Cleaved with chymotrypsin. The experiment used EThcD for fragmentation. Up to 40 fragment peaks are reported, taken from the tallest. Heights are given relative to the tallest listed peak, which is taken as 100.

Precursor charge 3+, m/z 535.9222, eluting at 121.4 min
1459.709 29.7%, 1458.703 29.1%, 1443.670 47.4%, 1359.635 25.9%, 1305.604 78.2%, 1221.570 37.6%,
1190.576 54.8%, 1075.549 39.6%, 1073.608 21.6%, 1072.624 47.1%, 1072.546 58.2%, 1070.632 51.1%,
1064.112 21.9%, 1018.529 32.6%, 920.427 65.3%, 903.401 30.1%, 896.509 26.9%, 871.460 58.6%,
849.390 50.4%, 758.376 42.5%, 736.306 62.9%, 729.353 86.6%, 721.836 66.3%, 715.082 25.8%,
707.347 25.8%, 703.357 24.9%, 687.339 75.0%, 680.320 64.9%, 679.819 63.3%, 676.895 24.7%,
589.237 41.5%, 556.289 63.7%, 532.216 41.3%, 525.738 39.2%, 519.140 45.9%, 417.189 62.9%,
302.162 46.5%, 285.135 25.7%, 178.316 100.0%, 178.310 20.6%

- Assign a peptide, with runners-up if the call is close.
  FHDDGFLAFPGHVF
Chance of being right: 0.99

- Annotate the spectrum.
  729.353: c13++ | 1305.604: z12 | 687.339: z6 | 721.836: z13++ | 920.427: c8 | 680.320: c12++ 13C | 556.289: y5 | 679.819: c12++ | 417.189: c3 | 736.306: c6 | 871.460: z8 | 1190.576: z11 | 849.390: c7 | 1443.670: z13+H | 302.162: c2 | 758.376: z7 | 589.237: c5 | 532.216: c4 | 1075.549: z10 | 525.738: b9++ | 1221.570: c11 | 1018.529: z9 | 903.401: b8 | 285.135: b2 | 703.357: y6

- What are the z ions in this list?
  z6, z7, z8, z9, z10, z11, z12 and z13.